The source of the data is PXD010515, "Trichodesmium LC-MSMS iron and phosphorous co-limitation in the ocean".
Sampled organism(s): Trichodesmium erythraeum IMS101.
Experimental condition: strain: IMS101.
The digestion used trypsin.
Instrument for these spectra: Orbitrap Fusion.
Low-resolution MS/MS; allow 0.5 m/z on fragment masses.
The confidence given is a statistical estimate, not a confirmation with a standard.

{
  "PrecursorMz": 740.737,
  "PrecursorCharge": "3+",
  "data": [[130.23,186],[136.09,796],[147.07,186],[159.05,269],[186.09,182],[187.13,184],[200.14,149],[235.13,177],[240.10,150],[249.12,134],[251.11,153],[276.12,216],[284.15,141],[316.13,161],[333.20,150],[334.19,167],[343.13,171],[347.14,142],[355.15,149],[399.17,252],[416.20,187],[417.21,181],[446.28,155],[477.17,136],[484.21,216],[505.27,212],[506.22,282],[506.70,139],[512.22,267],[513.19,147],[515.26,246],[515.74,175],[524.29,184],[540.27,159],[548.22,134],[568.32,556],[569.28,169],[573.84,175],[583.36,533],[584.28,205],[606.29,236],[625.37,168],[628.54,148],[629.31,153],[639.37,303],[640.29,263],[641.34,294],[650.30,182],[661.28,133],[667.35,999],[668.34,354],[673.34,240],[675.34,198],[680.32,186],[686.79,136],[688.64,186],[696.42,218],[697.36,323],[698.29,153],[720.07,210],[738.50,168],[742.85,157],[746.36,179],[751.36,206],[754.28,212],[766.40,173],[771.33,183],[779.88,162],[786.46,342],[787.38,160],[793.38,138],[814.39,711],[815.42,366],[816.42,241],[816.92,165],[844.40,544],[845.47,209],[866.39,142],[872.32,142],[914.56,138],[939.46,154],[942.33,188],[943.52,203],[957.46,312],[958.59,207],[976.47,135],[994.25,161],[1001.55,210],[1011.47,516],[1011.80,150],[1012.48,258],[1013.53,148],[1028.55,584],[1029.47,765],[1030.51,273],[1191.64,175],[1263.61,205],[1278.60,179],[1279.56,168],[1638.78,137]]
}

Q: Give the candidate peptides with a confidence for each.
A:
1. RPVNTVFQSYALFNHLSVK (near certain, 99%)

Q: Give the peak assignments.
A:
m/z 136.09: imm(Y)
m/z 147.07: y1
m/z 316.13: y3-NH3
m/z 333.20: y3
m/z 334.19: b6^2
m/z 446.28: y4
m/z 515.74: b9^2
m/z 540.27: a5
m/z 568.32: b5
m/z 569.28: b5 M+1
m/z 583.36: y5
m/z 584.28: y5 M+1
m/z 639.37: a6 or y11^2
m/z 650.30: b6-NH3
m/z 667.35: b6
m/z 668.34: b6 M+1
m/z 697.36: y6
m/z 698.29: y6 M+1
m/z 786.46: a7
m/z 814.39: b7
m/z 815.42: b7 M+1
m/z 844.40: y7
m/z 845.47: y7 M+1
m/z 939.46: y8-H2O
m/z 957.46: y8
m/z 958.59: y8 M+1
m/z 1028.55: y9
m/z 1029.47: b9
m/z 1030.51: b9 M+1
m/z 1191.64: y10
m/z 1263.61: b11
m/z 1278.60: y11
m/z 1279.56: y11 M+1

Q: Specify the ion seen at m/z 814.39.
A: Identity of m/z 814.39: b7 - the first 7 residues (RPVNTVF), charge 1+.